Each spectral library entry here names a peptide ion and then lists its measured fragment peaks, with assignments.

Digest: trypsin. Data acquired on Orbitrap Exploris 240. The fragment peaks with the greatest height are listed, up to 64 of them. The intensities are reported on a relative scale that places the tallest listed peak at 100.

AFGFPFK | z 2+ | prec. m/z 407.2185
[
mz[151.961]=1.04
mz[174.681]=1.05
mz[177.102]=6.51 internal-FG-CO
mz[187.632]=1.01
mz[191.118]=89.01 a2
mz[203.085]=6.12
mz[205.097]=5.76 internal-FG
mz[217.134]=24.51 internal-FP-CO
mz[219.113]=9.22 b2
mz[227.814]=7.93
mz[227.830]=2.57
mz[245.128]=19.67 internal-FP
mz[245.143]=1.68
mz[263.139]=2.71
mz[263.256]=1.07
mz[276.135]=3.98 b3
mz[276.171]=2.89 y2-H2O
mz[281.117]=1.13
mz[294.181]=18.47 y2
mz[294.200]=1.71
mz[302.150]=9.77 internal-GFP
mz[303.533]=1.02
mz[304.164]=1.16
mz[307.145]=1.64
mz[352.165]=2.98 internal-FGF
mz[371.700]=2.34 y6(2+)
mz[373.225]=5.18 y3-H2O
mz[391.234]=100.00 y3
mz[421.224]=2.10
mz[424.589]=1.05
mz[449.219]=3.00 internal-FGFP
mz[538.301]=10.02 y4
mz[583.849]=1.03
mz[595.323]=51.90 y5
mz[596.377]=1.35
mz[641.773]=1.10
mz[742.392]=10.98 y6
mz[820.903]=1.01
]
Estimated confidence: high

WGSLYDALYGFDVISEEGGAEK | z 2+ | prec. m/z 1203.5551
[
mz[156.747]=11.35
mz[157.261]=11.62
mz[159.092]=17.60 W immonium
mz[203.085]=88.77
mz[210.026]=19.29
mz[224.687]=13.62
mz[227.102]=12.99
mz[227.810]=64.40
mz[227.826]=100.00
mz[313.130]=14.42 b3-H2O
mz[331.140]=33.01 b3
mz[404.217]=11.91 y4
mz[426.214]=15.87 b4-H2O
mz[461.236]=21.95 y5
mz[590.277]=25.59 y6
mz[607.276]=12.05 b5
mz[680.133]=12.85
mz[699.332]=12.63
mz[719.321]=20.46 y7
mz[806.355]=67.09 y8
mz[861.426]=16.27
mz[919.432]=20.59 y9
mz[920.450]=16.82
mz[1018.510]=18.63 y10
mz[1133.530]=26.22 y11
mz[1134.544]=26.22
mz[1337.612]=56.01 y13
mz[1338.630]=71.88
mz[1371.604]=14.37
mz[1500.688]=36.79 y14
mz[1501.687]=84.13
mz[1555.874]=16.14
mz[1614.791]=42.43
mz[1622.453]=18.33
mz[1683.752]=15.59
mz[1684.776]=19.29 y16
mz[1800.855]=23.06
mz[1963.910]=18.29
mz[1971.773]=15.61
mz[2336.389]=15.06
mz[2420.198]=16.02
]
Estimated confidence: high

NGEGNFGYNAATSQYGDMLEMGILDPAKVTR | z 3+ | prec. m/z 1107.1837
[
mz[172.072]=11.26 b2
mz[175.119]=5.15 y1
mz[187.071]=2.80 internal-GE
mz[224.067]=3.09
mz[276.167]=4.92 y2
mz[283.104]=3.65 b3-H2O
mz[284.088]=4.40 b3-NH3
mz[301.114]=12.01 b3
mz[336.119]=2.87 internal-YGD
mz[336.214]=8.71 y6(2+)
mz[341.109]=3.06 b4-NH3
mz[358.136]=3.76 b4
mz[375.235]=7.11 y3
mz[438.125]=6.87
mz[455.152]=7.95 b5-NH3
mz[472.179]=4.49 b5
mz[503.330]=3.93 y4
mz[535.322]=3.95 y10(2+)
mz[557.197]=4.14
mz[567.183]=3.08
mz[574.227]=3.12
mz[585.194]=5.33
mz[600.842]=4.15 y11(2+)
mz[602.220]=9.04 b6-NH3
mz[619.248]=5.29 b6
mz[642.216]=3.41
mz[659.242]=4.97 b7-NH3
mz[671.420]=100.00 y6
mz[786.447]=16.69 y7
mz[805.281]=3.08
mz[822.306]=4.99 b8-NH3
mz[873.449]=4.18 y16(2+)
mz[899.531]=22.61 y8
mz[954.983]=4.05 y17(2+)
mz[955.482]=5.66 y17(2+) M+1
mz[1007.387]=4.28 b10-NH3
mz[1012.616]=5.49 y9
mz[1024.410]=4.23 b10
mz[1062.529]=6.60 y19(2+)
mz[1069.637]=28.20 y10
mz[1078.430]=3.21 b11-NH3
mz[1095.439]=2.93
mz[1113.052]=9.66 y20(2+)
mz[1148.571]=8.38 y21(2+)
mz[1149.071]=15.09 y21(2+) M+1
mz[1184.088]=6.35 y22(2+)
mz[1184.590]=10.75 y22(2+) M+1
mz[1200.677]=21.36 y11
mz[1241.110]=8.16 y23(2+)
mz[1241.611]=14.67 y23(2+) M+1
mz[1322.642]=3.03 y24(2+)
mz[1323.142]=7.68 y24(2+) M+1
mz[1329.720]=19.82 y12
mz[1342.648]=3.48 y25-NH3(2+)
mz[1351.153]=9.36 y25(2+)
mz[1351.654]=22.51 y25(2+) M+1
mz[1424.691]=3.42 y26(2+)
mz[1425.189]=7.70 y26(2+) M+1
mz[1442.805]=8.97 y13
mz[1510.722]=5.17
mz[1573.845]=6.24 y14
mz[1745.891]=7.90 y16
mz[1908.957]=4.34 y17
mz[1909.956]=5.56 y17 M+1
]
Estimated confidence: high